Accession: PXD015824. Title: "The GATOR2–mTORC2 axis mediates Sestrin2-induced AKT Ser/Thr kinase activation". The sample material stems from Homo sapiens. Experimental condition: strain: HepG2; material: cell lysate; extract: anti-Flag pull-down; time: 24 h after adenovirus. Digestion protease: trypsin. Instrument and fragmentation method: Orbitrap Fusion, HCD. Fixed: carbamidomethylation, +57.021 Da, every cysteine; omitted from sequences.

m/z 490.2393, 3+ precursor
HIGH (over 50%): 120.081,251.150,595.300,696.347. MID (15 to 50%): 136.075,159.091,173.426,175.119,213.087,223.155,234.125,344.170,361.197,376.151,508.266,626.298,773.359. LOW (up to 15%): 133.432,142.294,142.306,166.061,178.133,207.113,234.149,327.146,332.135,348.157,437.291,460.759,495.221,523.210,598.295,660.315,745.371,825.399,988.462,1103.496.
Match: LHPDYFTSFWR (99%)
Modified residues: none | Elemental formula: C72H93N17O17 | Calculated mass: 1467.6935 Da | Mass error: +1.7 ppm | Share of listed intensity explained: 85% | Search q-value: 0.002 | Protein's organism: Homo sapiens | Neutral mass: 1467.696 Da | Specificity: one end was not made by the enzyme | Order taken from the database: L1-H2, P3-Y5
What each peak is:
120.08 → immonium F
136.08 → immonium Y
159.09 → immonium W
175.12 → y1
213.09 → internal PD
223.16 → a2
251.15 → b2
344.17 → y2-NH3
361.20 → y2
376.15 → internal PDY
508.27 → y3
595.30 → y4
598.30 → a5
626.30 → b5
696.35 → y5
745.37 → a6
773.36 → b6
825.40 → y6-H2O
988.46 → y7-H2O
1103.50 → y8-H2O